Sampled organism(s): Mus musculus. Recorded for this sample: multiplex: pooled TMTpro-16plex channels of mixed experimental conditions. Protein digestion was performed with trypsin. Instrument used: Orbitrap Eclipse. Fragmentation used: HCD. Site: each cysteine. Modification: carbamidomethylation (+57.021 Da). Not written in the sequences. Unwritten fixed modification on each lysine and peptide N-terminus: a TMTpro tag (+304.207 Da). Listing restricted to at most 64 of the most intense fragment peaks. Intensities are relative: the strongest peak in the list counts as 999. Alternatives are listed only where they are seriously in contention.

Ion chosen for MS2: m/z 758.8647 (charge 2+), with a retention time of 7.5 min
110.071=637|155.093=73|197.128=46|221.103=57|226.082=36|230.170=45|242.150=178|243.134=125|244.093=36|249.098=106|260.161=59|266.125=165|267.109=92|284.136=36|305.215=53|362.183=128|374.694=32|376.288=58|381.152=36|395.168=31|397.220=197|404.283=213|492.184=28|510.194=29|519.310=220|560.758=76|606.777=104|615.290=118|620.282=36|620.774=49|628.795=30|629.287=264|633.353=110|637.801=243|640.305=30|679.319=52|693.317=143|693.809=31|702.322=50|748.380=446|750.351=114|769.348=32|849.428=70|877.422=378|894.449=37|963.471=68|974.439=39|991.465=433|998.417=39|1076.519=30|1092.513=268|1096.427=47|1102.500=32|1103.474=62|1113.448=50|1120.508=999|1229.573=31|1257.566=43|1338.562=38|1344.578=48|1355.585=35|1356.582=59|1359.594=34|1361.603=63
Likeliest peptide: VDNDENEHQL (prob. 99%)
Mods: only the fixed ones
Chemical formula: C56[13C]7H98N16[15N]2O25
Calculated monoisotopic mass: 1515.7126 Da
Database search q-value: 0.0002
Protein: Nucleophosmin (Npm1, Q61937)
Protein positions: 33-42
Cleavage: one end was not made by the enzyme
Order not fixed by the main ion series: none
Explained peaks: imm H at 110.071; int(EN-H2O) at 226.082; y2-H2O at 242.150; y2-NH3 at 243.134; int(EN) at 244.093; int(EH-H2O) at 249.098; y2 at 260.161; int(HQ) at 266.125; int(EH) at 267.109; cleaved tag at 305.215; a1 at 376.288; int(NEH) at 381.152; int(EHQ) at 395.168; y3 at 397.220; b1 at 404.283; int(ENEH) at 510.194; b2 at 519.310; b8-H2O++ at 620.282; b8-NH3++ at 620.774; b8++ at 629.287; b3 at 633.353; y5 at 640.305; b9++ at 693.317; b4 at 748.380; prec-NH3++ at 750.351; y6 at 769.348; a5 at 849.428; b5 at 877.422; a6 at 963.471; b6-NH3 at 974.439; b6 at 991.465; y8 at 998.417; a7 at 1092.513; y9-NH3 at 1096.427; b7-H2O at 1102.500; b7-NH3 at 1103.474; y9 at 1113.448; b7 at 1120.508; a8 at 1229.573; b8 at 1257.566